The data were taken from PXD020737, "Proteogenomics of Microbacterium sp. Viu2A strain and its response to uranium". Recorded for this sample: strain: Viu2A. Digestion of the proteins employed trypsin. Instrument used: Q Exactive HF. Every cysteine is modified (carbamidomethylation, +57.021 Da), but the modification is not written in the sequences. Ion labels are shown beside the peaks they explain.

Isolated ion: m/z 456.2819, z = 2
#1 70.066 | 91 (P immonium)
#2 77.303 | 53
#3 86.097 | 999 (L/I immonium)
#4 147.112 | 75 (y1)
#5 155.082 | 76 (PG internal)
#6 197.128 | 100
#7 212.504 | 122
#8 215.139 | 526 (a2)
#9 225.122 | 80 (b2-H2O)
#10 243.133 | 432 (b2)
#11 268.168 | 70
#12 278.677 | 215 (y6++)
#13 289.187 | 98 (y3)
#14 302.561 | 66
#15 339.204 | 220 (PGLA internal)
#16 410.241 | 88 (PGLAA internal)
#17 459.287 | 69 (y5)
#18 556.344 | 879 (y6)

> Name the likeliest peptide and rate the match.
ELIPGLAAK (high)

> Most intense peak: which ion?
m/z 86.097 is due to L/I immonium, that is, the immonium ion of leucine or isoleucine.

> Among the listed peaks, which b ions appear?
b2.